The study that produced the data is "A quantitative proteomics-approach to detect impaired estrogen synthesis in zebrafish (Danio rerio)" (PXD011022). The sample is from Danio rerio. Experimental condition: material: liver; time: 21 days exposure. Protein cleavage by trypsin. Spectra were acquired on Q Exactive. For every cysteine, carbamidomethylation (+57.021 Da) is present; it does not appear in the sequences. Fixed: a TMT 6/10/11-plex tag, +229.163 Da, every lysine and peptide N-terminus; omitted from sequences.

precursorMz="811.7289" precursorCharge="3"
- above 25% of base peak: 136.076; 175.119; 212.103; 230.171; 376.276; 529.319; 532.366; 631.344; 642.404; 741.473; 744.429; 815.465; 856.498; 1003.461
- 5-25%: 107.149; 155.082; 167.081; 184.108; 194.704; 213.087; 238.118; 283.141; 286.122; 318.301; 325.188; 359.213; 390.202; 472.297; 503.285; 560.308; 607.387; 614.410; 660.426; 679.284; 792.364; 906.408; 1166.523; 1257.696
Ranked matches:
* ELGLVDPNAEYPNICAGTDR (confident)
Elemental formula: C101[13C]4H166N27[15N]O36S | Intensity explained: 60% | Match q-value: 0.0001 | Taxon: Danio rerio
Ion assignments: Imm-Y (136.076), y1 (175.119), int PN-CO (184.108), int PN (212.103), int DP (213.087), cleaved tag (230.171), int PNA (283.141), int PNI (325.188), b1 (359.213), b2 (472.297), b3 (529.319), a4 (614.410), b4 (642.404), y6 (679.284), b5 (741.473), y7 (792.364), b6 (856.498), y8 (906.408), y9 (1003.461), y10 (1166.523)